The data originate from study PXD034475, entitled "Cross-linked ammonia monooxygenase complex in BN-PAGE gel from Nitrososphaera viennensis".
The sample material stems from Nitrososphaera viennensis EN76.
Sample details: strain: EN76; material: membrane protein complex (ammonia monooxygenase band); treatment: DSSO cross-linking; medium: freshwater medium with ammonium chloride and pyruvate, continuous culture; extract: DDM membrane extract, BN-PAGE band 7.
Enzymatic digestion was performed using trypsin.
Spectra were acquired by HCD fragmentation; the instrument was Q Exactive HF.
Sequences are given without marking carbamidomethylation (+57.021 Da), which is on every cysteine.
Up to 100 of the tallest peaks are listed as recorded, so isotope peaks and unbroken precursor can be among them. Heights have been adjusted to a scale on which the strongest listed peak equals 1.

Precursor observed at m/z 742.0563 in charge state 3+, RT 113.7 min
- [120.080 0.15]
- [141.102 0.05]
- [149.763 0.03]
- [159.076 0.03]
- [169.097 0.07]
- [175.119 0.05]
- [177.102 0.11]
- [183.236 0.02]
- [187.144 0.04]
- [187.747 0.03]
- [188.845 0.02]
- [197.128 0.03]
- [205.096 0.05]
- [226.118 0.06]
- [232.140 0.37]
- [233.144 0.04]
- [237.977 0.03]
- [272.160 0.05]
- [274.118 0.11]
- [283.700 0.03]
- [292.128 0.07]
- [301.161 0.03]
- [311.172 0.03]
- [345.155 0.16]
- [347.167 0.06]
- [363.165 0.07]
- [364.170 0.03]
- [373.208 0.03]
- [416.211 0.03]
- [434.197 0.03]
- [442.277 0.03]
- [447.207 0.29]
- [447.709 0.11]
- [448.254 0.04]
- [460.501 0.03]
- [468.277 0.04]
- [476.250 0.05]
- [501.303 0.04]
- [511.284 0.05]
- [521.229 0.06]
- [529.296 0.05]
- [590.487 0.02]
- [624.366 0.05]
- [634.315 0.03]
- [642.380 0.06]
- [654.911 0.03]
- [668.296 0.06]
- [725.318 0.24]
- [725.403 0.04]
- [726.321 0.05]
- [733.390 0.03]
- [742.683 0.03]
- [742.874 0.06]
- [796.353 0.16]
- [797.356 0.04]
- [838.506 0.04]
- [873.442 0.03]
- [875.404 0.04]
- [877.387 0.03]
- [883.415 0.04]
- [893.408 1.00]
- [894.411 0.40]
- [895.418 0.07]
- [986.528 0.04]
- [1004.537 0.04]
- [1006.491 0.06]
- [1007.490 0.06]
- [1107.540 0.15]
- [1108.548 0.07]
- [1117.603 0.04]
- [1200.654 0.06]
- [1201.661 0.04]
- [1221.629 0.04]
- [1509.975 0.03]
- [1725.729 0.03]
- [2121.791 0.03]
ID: GFSAITGVTGLLTLPAGFSSN[Deamidated]GR 99%
Modified residues: deamidation on N21
Chemical formula: C99H158N26O32
Monoisotopic mass: 2223.1535 Da
Error: -2.9 ppm
Share of listed intensity explained: 81%
Backbone bonds with an ion: 18 of 22
Organism: Nitrososphaera viennensis
Observed mass: 2223.147 Da
Peak annotations: 893.408 -> y(9), 894.411 -> y(9) M+1, 232.140 -> y(2), 447.207 -> y(9)^2, 725.318 -> y(7), 796.353 -> y(8), 345.155 -> b(4)-H2O, 1107.540 -> y(11), 120.080 -> immonium F, 274.118 -> b(3)-H2O, 177.102 -> a(2), 447.709 -> y(9)^2 M+1, 292.128 -> b(3), 895.418 -> y(9) M+2, 169.097 -> internal PA, 1108.548 -> y(11) M+1, 363.165 -> b(4), 521.229 -> y(5), 668.296 -> y(6), 226.118 -> internal PAG, 1006.491 -> y(10), 1007.490 -> y(10) M+1, 347.167 -> y(3), 1200.654 -> b(13)-H2O, 141.102 -> internal PA-CO, 476.250 -> b(5), 205.096 -> b(2), 726.321 -> y(7) M+1, 272.160 -> internal SAI, 175.119 -> y(1), 875.404 -> y(9)-H2O, 1201.661 -> b(13)-H2O M+1, 1004.537 -> b(11), 797.356 -> y(8) M+1, 233.144 -> y(2) M+1, 986.528 -> b(11)-H2O, 448.254 -> a(5), 364.170 -> b(4) M+1, 373.208 -> internal SAIT, 733.390 -> b(8), 634.315 -> b(7), 873.442 -> b(10)-H2O, 159.076 -> internal SA, 434.197 -> y(4)